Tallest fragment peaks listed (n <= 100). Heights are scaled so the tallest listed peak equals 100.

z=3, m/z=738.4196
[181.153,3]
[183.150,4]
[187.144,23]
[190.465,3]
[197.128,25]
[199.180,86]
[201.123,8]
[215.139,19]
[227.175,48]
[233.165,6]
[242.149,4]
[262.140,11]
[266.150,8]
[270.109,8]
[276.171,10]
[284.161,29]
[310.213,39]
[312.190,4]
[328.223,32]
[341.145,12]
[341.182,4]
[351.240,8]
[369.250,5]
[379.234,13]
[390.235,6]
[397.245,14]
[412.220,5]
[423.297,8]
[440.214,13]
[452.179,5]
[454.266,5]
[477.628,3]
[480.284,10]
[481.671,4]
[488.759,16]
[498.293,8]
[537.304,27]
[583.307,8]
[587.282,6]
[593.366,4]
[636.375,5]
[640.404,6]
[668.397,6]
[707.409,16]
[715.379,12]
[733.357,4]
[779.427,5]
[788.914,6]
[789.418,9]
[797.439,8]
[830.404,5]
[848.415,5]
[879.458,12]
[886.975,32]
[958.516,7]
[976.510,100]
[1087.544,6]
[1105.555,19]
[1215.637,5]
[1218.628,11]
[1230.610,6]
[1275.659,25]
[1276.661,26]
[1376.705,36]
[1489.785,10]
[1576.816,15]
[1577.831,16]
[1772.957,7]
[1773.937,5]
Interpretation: IITLPVSLTGLEPGDAVFKDK (0.99)
Modified residues: none | Elemental formula: C102H169N23O31 | Monoisotopic mass: 2212.2355 Da | Mass error: +0.7 ppm | Backbone bonds with an ion: 16 of 20 | Species: Chlorobaculum tepidum | Precursor neutral mass: 2212.237 Da | Stretches of unproven order: P5-V6, G14-D15, D20-K21
Fragment annotation: 262.14 = y_2+ +DK, 390.24 = y_3+ +K, 537.30 = y_4+ +F, 636.38 = y_5+ +V, 707.41 = y_6+ +A, 879.46 = y_8+ +GD, 976.51 = y_9+ +P, 488.76 = y_9++, 1105.56 = y_10+ +E, 1218.63 = y_11+ +L, 1275.66 = y_12+ +G, 1376.71 = y_13+ +T, 1489.79 = y_14+ +L, 1576.82 = y_15+ +S, 788.91 = y_15++, 1772.96 = y_17+ +PV, 886.98 = y_17++, 227.18 = b_2+ +II, 328.22 = b_3+ +T, 1087.54 = y_10-H2O+, 310.21 = b_3-H2O+, 423.30 = b_4-H2O+, 199.18 = a_2+, 187.14 = internal-IT-CO, 197.13 = internal-PV, 201.12 = internal-SL, 215.14 = internal-IT, 266.15 = internal-PVS-H2O, 270.11 = internal-PGD, 276.17 = internal-FK, 284.16 = internal-PVS, 312.19 = internal-TLP, 341.15 = internal-PGDA, 397.25 = internal-LPVS, 440.21 = internal-PGDAV, 498.29 = internal-PVSLT, 587.28 = internal-PGDAVF, 789.42 = y_15++ isotope, 1276.66 = y_12+ isotope, 1577.83 = y_15+ isotope

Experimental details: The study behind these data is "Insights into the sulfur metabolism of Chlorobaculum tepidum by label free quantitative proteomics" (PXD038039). Biological source: Chlorobaculum tepidum TLS. Experimental condition: material: extracellular sulfur globules; time: 40 hours post incubation. For digestion, trypsin was used. The peptide ions were fragmented by HCD.